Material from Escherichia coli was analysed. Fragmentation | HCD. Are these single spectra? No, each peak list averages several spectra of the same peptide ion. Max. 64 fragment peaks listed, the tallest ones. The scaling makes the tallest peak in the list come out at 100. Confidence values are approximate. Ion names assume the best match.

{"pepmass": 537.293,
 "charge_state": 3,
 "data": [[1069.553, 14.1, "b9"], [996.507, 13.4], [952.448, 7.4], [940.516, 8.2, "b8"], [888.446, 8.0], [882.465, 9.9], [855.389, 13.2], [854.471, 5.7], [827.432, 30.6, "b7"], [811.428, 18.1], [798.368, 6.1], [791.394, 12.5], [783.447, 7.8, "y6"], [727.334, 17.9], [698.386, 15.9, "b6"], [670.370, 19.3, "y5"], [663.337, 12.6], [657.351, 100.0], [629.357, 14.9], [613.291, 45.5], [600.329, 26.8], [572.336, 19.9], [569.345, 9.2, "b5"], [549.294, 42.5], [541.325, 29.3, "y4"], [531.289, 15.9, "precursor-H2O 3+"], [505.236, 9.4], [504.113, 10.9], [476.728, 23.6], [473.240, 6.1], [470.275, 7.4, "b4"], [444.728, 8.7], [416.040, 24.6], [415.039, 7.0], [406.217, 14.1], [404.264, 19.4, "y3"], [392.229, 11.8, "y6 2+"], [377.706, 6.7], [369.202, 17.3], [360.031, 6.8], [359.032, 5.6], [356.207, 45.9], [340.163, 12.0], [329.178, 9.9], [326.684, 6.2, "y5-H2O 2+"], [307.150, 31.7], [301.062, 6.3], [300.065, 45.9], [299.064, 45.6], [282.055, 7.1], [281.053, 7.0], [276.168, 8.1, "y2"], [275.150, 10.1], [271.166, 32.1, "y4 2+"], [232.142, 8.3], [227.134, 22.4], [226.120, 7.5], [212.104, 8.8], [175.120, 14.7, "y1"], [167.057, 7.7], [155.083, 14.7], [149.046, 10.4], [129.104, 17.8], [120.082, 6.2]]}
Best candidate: LRAEVEELEHKTR
Match probability: 99%
Alternative assignments: none
Elemental formula: C68H116N22O23 | Calculated mass: 1608.8584 Da